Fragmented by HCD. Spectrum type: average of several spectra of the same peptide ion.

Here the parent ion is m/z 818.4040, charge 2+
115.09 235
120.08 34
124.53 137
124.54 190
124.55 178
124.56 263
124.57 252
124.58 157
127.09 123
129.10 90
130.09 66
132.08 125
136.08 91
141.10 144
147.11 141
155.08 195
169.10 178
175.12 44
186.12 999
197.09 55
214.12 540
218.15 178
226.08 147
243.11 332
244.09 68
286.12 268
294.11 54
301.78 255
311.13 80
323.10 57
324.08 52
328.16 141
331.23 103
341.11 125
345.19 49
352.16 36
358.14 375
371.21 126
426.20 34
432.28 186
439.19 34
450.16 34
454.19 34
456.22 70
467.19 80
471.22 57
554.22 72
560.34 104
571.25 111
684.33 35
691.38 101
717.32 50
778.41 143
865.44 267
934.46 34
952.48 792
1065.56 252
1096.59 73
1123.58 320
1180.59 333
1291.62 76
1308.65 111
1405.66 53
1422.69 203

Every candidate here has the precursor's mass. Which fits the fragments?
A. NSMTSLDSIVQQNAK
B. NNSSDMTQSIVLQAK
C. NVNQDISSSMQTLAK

NVNQDISSSMQTLAK, option C.

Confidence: very strong, 99%
Explained peaks:
| m/z | ion |
|---|---|
| 147.11 | y1+ |
| 218.15 | y2+ |
| 331.23 | y3+ |
| 432.28 | y4+ |
| 560.34 | y5+ |
| 691.38 | y6+ |
| 778.41 | y7+ |
| 865.44 | y8+ |
| 952.48 | y9+ |
| 1065.56 | y10+ |
| 1180.59 | y11+ |
| 1308.65 | y12+ |
| 1422.69 | y13+ |
| 214.12 | b2+ |
| 328.16 | b3+ |
| 456.22 | b4+ |
| 571.25 | b5+ |
| 684.33 | b6+ |
| 129.10 | y1-H2O+ |
| 130.09 | y1-NH3+ |
| 934.46 | y9-H2O+ |
| 1291.62 | y12-NH3+ |
| 1405.66 | y13-NH3+ |
| 197.09 | b2-NH3+ |
| 311.13 | b3-NH3+ |
| 439.19 | b4-NH3+ |
| 554.22 | b5-NH3+ |
| 186.12 | a2+ |
| 243.11 | internal-NQ |
| 244.09 | internal-QD |
| 358.14 | internal-NQD |
| 471.22 | internal-NQDI |